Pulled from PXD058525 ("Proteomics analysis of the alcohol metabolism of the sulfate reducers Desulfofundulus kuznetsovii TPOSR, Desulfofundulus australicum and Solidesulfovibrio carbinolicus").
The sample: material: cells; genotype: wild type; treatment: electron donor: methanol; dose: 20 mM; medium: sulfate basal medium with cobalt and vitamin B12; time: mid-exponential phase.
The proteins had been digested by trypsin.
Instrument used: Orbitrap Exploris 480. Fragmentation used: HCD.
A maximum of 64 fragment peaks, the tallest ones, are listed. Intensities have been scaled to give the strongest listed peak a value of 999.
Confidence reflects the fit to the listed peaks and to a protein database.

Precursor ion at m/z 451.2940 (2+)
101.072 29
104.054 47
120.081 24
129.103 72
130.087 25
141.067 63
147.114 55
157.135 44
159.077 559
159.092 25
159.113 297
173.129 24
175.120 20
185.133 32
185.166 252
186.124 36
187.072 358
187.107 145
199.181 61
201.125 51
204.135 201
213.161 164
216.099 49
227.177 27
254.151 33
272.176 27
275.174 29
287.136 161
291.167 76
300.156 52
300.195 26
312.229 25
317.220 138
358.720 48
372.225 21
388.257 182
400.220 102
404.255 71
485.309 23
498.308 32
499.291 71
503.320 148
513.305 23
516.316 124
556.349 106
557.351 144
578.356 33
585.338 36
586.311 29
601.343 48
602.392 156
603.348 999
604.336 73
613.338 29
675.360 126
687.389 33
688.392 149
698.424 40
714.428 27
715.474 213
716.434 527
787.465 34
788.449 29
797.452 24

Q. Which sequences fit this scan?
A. SVIVVLSGK, 99%

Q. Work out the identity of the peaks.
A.
y1-H2O	129.10
y1-NH3	130.09
y1	147.11
a2	159.11
y2-H2O	186.12
b2	187.11
y2	204.14
y3	291.17
b3	300.20
int VIV	312.23
y4	404.26
y5-H2O	485.31
y5	503.32
y6	602.39
y7	715.47
Probably mixed in: DALSQALGK/2 at m/z 451.75, with b2 187.07, b3 300.16, y3 317.22, y4 388.26, y5 516.32, y6 603.35, y7 716.43